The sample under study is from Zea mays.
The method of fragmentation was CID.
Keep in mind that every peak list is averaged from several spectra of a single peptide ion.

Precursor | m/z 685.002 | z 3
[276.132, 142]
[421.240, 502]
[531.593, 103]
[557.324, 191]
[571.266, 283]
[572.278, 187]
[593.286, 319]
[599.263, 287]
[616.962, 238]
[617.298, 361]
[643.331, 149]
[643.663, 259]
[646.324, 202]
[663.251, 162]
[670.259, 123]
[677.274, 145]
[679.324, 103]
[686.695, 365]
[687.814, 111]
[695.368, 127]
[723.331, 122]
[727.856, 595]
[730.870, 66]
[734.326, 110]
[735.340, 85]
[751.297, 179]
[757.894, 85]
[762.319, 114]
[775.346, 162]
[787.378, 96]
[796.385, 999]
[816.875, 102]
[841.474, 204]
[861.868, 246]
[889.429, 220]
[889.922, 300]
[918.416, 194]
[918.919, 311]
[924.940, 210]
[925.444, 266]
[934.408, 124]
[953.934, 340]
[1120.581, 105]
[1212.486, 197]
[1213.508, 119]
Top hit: GFAWHYTAYDQRPELAK (99%)
Mods: none; Explained intensity: 76%; Bond coverage: 11 of 16; Order not fixed by the main ion series: G1-F2, T7-A8, Y9-D10, Q11-R12, P13-E14
Assigned peaks:
* 276.132 = b3
* 421.240 = y7++
* 557.324 = y5
* 571.266 = a5
* 572.278 = a5 isotope
* 593.286 = y14+++
* 599.263 = b5
* 616.962 = y15+++
* 617.298 = y15+++ isotope
* 646.324 = y11++
* 679.324 = p-NH3+++
* 727.856 = y12++
* 734.326 = a6
* 735.340 = a6 isotope
* 762.319 = b6
* 787.378 = y13-H2O++
* 796.385 = y13++
* 841.474 = y7
* 861.868 = b14++
* 889.429 = y14++
* 889.922 = y14++ isotope
* 918.416 = b15++
* 918.919 = b15++ isotope
* 924.940 = y15++
* 925.444 = y15++ isotope
* 934.408 = b8
* 953.934 = b16++
* 1212.486 = b10
* 1213.508 = b10 isotope